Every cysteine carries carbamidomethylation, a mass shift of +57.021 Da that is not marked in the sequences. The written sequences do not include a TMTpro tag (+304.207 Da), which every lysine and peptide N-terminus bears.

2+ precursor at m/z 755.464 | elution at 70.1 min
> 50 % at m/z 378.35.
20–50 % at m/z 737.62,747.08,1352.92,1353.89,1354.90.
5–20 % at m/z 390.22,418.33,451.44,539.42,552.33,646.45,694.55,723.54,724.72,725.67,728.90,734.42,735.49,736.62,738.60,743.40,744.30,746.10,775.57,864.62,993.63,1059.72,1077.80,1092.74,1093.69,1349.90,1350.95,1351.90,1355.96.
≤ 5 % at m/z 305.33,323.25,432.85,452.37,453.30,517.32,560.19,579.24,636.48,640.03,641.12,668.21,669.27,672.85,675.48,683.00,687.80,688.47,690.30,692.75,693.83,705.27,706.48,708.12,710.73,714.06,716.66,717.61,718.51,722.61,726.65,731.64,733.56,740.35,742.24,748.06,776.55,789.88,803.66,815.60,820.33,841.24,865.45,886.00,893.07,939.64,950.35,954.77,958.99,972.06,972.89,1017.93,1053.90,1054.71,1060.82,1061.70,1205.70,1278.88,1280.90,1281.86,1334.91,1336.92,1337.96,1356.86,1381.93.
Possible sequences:
  IVEEQRK, 0.90
Elemental formula: C54[13C]14H118N14[15N]4O19; Calculated monoisotopic mass: 1508.9172 Da; Share of listed intensity explained: 19%; Bond coverage: 5 of 6; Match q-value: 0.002; Protein's organism: Homo sapiens; Observed mass: 1508.913 Da; Order taken from the database: Q5-R6
Ions assigned:
451.44: y1
735.49: y3
864.62: y4
432.85: y4^2
993.63: y5
1092.74: y6
418.33: b1
646.45: b3
775.57: b4
1059.72: b6
718.51: y3-NH3
452.37: y1 13C
736.62: y3 13C
776.55: b4 13C
865.45: y4 13C
1060.82: b6 13C
1093.69: y6 13C

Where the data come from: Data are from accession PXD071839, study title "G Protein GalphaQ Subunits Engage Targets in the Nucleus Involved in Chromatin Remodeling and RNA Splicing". The sample was sourced from Homo sapiens. The enzyme used for digestion was trypsin. The instrument was Orbitrap Fusion, and the fragmentation method was CID. Fragment m/z values are accurate only to about 0.5.